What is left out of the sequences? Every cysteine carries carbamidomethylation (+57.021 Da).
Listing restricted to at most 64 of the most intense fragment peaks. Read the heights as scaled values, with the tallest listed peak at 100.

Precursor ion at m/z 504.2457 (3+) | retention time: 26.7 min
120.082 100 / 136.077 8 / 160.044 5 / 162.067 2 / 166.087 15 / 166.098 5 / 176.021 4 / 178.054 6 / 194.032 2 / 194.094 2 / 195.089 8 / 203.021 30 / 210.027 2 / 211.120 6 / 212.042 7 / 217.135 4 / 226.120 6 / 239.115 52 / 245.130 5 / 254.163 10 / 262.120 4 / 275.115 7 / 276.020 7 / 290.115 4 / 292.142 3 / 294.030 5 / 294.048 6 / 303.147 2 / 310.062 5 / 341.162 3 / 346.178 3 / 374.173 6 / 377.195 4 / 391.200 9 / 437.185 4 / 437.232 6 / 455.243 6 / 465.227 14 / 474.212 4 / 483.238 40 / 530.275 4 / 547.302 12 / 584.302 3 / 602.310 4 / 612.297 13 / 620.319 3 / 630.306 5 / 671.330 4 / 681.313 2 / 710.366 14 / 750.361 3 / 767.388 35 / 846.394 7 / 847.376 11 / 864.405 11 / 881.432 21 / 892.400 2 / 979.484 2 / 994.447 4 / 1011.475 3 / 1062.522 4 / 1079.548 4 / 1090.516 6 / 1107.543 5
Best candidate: HTPFFNGYRPQF
ID confidence: 0.99
Modified residues: none
Theoretical neutral mass: 1509.7153 Da
Error: -0.0 ppm
Bonds covered: 8 of 11
Order not fixed by the main ion series: H1-T2, P3-F4, P10-Q11
Fragment matches: y1 (166.087) | y3 (391.200) | y4 (547.302) | y5 (710.366) | y6 (767.388) | y7 (881.432) | b2 (239.115) | b4 (483.238) | b5 (630.306) | y3-NH3 (374.173) | y4-NH3 (530.275) | y6-NH3 (750.361) | y7-NH3 (864.405) | y8-NH3 (1011.475) | b4-H2O (465.227) | b5-H2O (612.297) | b8-NH3++ (474.212) | a2 (211.120) | a4 (455.243) | a5 (602.310) | internal PF-CO (217.135) | internal PQ (226.120) | internal PF (245.130) | internal RP (254.163) | internal FN (262.120) | internal TPF (346.178) | internal GYR (377.195) | Imm-F (120.082) | Imm-Y (136.077)

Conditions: Material from Candidatus Kuenenia stuttgartensis was analysed. Sample details: run type: fraction series; strain: CSTR1; material: cell extract; extract: size exclusion fraction F18 (0.5 mL); fraction: F18. Protease: trypsin. Instrument and fragmentation method: Orbitrap Fusion, HCD.